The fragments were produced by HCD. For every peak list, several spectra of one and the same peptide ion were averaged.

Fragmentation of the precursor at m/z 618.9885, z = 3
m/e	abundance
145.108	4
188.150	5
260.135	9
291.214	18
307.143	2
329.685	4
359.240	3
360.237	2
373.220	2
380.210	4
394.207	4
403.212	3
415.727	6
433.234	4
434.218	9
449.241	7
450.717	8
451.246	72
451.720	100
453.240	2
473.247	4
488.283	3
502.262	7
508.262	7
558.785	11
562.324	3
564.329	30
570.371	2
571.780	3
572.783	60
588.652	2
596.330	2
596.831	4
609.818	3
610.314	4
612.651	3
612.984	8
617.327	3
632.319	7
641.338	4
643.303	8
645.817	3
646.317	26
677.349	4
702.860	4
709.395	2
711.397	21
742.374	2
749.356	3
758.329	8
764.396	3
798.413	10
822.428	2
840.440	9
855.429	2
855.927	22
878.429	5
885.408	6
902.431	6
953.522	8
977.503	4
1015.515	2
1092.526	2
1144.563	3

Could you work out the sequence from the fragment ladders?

The neutral mass calculated from the precursor m/z 618.9885 and charge 3+ is 1853.944 Da.

Reading the y ions from the C-terminus, with water plus a proton (19.018) as the start:
y1 291.214: +272.196 = K(+144.10)
y 451.246: +160.032 = a gap, perhaps C + G
y 564.329: +113.083 = L/I
y 711.397: +147.068 = F
y 840.440: +129.043 = E
y 953.522: +113.082 = L/I
From the final y ion to the full peptide (MH+): 901.43 = residues left unassigned

The b series is read from the N-terminus and starts from a proton (1.007):
b1 260.135: +259.128 = D with the terminal +144.10
b2 373.220: +113.085 = L/I
b3 502.262: +129.042 = E
b 902.431: +400.169 = residues left unassigned
b 1015.515: +113.084 = L/I
b 1144.563: +129.048 = E

These steps get as far as (itraq4)-DLE(400.169 Da)LEFL(160.032 Da)K(itraq4), leaving the gaps open. Read L as L or I.

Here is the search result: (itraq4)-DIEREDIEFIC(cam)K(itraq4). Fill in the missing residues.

Gap 400.169 -> RED (400.171)
Gap 160.032 -> C(cam) (160.031)
Whole peptide: calculated 1853.944 Da, measured 1853.944.

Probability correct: 0.99
Fragment ions:
291.214	y1
451.246	y2
564.329	y3
711.397	y4
840.440	y5
953.522	y6
677.349	y9²⁺
798.413	y11²⁺
260.135	b1
373.220	b2
502.262	b3
329.685	b4²⁺
394.207	b5²⁺
902.431	b6
451.720	b6²⁺
1015.515	b7
508.262	b7²⁺
1144.563	b8
572.783	b8²⁺
646.317	b9²⁺
702.860	b10²⁺
433.234	y2-H2O
434.218	y2-NH3
822.428	y5-H2O
641.338	b4-NH3
885.408	b6-NH3
612.984	parent-H2O³⁺
145.108	intact tag